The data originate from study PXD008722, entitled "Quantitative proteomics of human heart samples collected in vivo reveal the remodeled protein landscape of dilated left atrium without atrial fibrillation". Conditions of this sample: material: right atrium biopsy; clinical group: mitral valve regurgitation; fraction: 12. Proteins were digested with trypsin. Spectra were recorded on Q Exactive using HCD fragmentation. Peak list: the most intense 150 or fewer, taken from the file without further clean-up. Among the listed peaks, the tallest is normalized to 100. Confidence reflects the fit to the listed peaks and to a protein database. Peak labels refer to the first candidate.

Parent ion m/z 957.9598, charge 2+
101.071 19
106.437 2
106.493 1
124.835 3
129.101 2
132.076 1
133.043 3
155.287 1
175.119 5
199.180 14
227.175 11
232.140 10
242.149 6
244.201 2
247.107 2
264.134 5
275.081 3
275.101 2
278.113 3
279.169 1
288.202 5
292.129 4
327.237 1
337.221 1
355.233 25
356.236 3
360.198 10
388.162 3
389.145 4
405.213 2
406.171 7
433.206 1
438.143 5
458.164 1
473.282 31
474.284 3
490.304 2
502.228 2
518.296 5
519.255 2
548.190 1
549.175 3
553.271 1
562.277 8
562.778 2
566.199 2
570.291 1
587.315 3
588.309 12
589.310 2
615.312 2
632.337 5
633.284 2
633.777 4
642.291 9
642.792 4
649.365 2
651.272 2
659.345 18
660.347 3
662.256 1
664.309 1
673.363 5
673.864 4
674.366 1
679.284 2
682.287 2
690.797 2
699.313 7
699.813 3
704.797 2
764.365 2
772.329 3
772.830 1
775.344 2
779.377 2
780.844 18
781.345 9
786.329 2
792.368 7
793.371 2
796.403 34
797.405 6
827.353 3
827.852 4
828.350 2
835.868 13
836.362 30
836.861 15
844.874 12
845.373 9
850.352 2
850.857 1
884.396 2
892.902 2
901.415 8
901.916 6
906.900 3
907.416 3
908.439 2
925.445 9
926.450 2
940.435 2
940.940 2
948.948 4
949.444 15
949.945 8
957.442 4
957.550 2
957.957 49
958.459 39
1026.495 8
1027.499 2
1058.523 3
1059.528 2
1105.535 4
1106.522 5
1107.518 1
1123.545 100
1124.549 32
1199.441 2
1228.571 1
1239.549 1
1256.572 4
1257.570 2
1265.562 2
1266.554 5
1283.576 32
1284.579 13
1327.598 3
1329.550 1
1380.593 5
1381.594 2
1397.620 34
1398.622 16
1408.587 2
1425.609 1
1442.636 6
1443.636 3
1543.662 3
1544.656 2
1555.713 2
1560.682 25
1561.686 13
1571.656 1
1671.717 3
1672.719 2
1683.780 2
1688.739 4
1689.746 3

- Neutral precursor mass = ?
  The m/z less the proton mass (1.00728), all multiplied by 2, is 1913.905 Da.

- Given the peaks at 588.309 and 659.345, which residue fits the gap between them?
  With a residue mass of 71.037, alanine (A) matches the gap of 71.036.

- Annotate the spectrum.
  175.119: y1 +R
232.140: y2 +G
360.198: y3 +Q
473.282: y4 +L
588.309: y5 +D
659.345: y6 +A
796.403: y7 +H
925.445: y8 +E
1026.495: y9 +T
1123.545: y10 +P
562.277: y10(2+)
1283.576: y11 +C[+57.0215]
642.291: y11(2+)
1397.620: y12 +N
699.313: y12(2+)
1560.682: y13 +Y
780.844: y13(2+)
1688.739: y14 +Q
844.874: y14(2+)
901.415: y15(2+) +L
227.175: b2 +LL
355.233: b3 +Q
518.296: b4 +Y
632.337: b5 +N
792.368: b6 +C[+57.0215]
1256.572: b10
1327.598: b11 +A
664.309: b11(2+)
1442.636: b12 +D
1555.713: b13 +L
1683.780: b14 +Q
779.377: y7-NH3
1105.535: y10-H2O
1106.522: y10-NH3
553.271: y10-H2O(2+)
1265.562: y11-H2O
1266.554: y11-NH3
633.284: y11-H2O(2+)
633.777: y11-NH3(2+)
1380.593: y12-NH3
690.797: y12-NH3(2+)
1543.662: y13-NH3
772.329: y13-NH3(2+)
1671.717: y14-NH3
835.868: y14-H2O(2+)
836.362: y14-NH3(2+)
892.902: y15-NH3(2+)
337.221: b3-H2O
615.312: b5-NH3
775.344: b6-NH3
1239.549: b10-NH3
1425.609: b12-NH3
199.180: a2
327.237: a3
490.304: a4
1228.571: a10
948.948: prec-H2O(2+)
949.444: prec-NH3(2+)
957.957: prec(2+)
242.149: int. LQ
264.134: int. QY-CO
275.081: int. NC[+57.0215]
278.113: int. YN
292.129: int. QY
405.213: int. LQY
406.171: int. QYN
438.143: int. YNC[+57.0215]
519.255: int. LQYN
566.199: int. QYNC[+57.0215]
651.272: int. PTEHAD
101.071: imm. Q
133.043: imm. C(cam)
356.236: b3 iso1
474.284: y4 iso1
562.778: y10(2+) iso1
589.310: y5 iso1
642.792: y11(2+) iso1
660.347: y6 iso1
699.813: y12(2+) iso1
772.830: y13-NH3(2+) iso1
781.345: y13(2+) iso1
793.371: b6 iso1
797.405: y7 iso1
836.861: y14-NH3(2+) iso1
845.373: y14(2+) iso1
901.916: y15(2+) iso1
926.450: y8 iso1
949.945: prec-NH3(2+) iso1
958.459: prec(2+) iso1
1027.499: y9 iso1
1107.518: y10-NH3 iso1
1124.549: y10 iso1
1257.570: b10 iso1
1284.579: y11 iso1
1381.594: y12-NH3 iso1
1398.622: y12 iso1
1443.636: b12 iso1
1544.656: y13-NH3 iso1
1561.686: y13 iso1
1672.719: y14-NH3 iso1
1689.746: y14 iso1

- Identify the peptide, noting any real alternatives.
  LLQYNC[+57.0215]PTEHADLQGR
Confidence: 99%

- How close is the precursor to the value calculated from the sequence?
  The error is -0.2 ppm, given a calculated m/z of 957.9600.

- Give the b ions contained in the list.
  b2, b3, b4, b5, b6, b10, b11, b12, b13 and b14.

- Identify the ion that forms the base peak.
  Assignment for m/z 1123.545: y10, i.e. the last 10 residues (PTEHADLQGR), charge 1+.

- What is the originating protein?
  Uveal autoantigen with coiled-coil domains and ankyrin repeats (UACA, Q9BZF9), residues 120 to 135.